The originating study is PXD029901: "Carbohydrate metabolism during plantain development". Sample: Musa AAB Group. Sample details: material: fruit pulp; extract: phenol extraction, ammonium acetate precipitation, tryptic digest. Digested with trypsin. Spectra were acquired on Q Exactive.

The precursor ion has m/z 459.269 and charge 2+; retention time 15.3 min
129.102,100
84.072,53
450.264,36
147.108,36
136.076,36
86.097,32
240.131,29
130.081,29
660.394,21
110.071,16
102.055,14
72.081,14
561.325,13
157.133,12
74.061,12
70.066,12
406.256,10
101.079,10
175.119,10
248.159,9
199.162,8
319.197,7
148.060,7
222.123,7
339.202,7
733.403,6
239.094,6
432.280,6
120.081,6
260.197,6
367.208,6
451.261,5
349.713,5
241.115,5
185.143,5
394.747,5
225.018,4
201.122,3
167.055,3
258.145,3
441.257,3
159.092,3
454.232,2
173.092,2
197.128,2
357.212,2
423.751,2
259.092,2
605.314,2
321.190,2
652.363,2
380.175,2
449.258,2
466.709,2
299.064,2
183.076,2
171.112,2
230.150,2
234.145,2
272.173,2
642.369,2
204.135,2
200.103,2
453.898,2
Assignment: EKVELATK
Confidence: firm, 99%
Modified residues: none
Molecular formula: C40H72N10O14
Calculated monoisotopic mass: 916.5229 Da
Explained intensity: 48%
Bonds covered: 6 of 7
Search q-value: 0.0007
Residues the ladder does not order: T7-K8
Marked peaks: [(72.081, "Imm-V"), (74.061, "Imm-T"), (86.097, "Imm-L/I"), (102.055, "a1"), (129.102, "y1-H2O"), (230.150, "a2"), (240.131, "b2-H2O"), (241.115, "b2-NH3"), (248.159, "y2"), (258.145, "b2"), (319.197, "y3"), (339.202, "b3-H2O"), (357.212, "b3"), (394.747, "y7^2"), (432.280, "y4"), (450.264, "p-H2O^2"), (561.325, "y5"), (652.363, "b6-H2O"), (660.394, "y6")]